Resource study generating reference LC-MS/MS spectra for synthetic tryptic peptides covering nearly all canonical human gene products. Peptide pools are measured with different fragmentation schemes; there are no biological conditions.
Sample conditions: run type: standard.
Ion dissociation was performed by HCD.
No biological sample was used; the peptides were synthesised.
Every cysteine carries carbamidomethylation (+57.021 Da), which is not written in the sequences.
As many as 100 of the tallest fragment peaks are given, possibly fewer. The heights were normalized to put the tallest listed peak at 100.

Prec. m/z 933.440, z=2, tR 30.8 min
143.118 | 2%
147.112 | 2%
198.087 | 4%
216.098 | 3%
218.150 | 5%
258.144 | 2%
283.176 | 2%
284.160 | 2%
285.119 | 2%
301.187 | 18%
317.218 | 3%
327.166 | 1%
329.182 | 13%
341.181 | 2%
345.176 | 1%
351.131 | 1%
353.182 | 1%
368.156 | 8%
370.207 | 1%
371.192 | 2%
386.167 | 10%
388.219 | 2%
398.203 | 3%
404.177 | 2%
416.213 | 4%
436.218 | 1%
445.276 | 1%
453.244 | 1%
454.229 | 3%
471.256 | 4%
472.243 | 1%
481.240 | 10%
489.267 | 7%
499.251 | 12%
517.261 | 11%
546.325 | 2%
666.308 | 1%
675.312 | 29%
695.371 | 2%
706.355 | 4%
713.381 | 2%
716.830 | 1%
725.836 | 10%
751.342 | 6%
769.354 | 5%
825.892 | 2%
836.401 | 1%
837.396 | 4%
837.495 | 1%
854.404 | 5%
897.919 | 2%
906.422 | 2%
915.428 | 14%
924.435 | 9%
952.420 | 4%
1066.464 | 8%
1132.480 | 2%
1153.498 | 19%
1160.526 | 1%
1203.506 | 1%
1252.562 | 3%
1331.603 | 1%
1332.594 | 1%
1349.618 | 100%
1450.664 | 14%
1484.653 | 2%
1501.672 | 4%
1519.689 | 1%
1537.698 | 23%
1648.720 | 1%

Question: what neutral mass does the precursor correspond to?
The expression (m/z − 1.00728) × 2 evaluates to 1864.865 Da.

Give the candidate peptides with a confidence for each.
ASGISTPVSNDMCTQVAK
Assignment confidence: 99%
Other possibilities: none

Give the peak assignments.
* 147.11 = y1
* 218.15 = y2
* 317.22 = y3
* 445.28 = y4
* 546.33 = y5
* 706.36 = y6
* 837.40 = y7
* 952.42 = y8
* 1066.46 = y9
* 1153.50 = y10
* 1252.56 = y11
* 1349.62 = y12
* 675.31 = y12(2+)
* 1450.66 = y13
* 725.84 = y13(2+)
* 1537.70 = y14
* 769.35 = y14(2+)
* 825.89 = y15(2+)
* 854.40 = y16(2+)
* 897.92 = y17(2+)
* 216.10 = b3
* 329.18 = b4
* 416.21 = b5
* 517.26 = b6
* 713.38 = b8
* 1160.53 = b12
* 1648.72 = b16
* 1331.60 = y12-H2O
* 1332.59 = y12-NH3
* 666.31 = y12-H2O(2+)
* 716.83 = y13-H2O(2+)
* 1519.69 = y14-H2O
* 198.09 = b3-H2O
* 398.20 = b5-H2O
* 499.25 = b6-H2O
* 695.37 = b8-H2O
* 301.19 = a4
* 388.22 = a5
* 489.27 = a6
* 924.44 = precursor-H2O(2+)
* 258.14 = int(SGI)
* 284.16 = int(PVS)
* 345.18 = int(SGIS)

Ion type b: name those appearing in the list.
b3, b4, b5, b6, b8, b12 and b16.

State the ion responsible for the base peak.
At m/z 1349.618 the ion is y12, which denotes the last 12 residues (PVSNDMCTQVAK), charge 1+.

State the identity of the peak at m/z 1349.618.
The peak at m/z 1349.618 belongs to y12, i.e. the last 12 residues (PVSNDMCTQVAK), charge 1+.

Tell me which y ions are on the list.
y1, y2, y3, y4, y5, y6, y7, y8, y9, y10, y11, y12, y13, y14, y15, y16 and y17.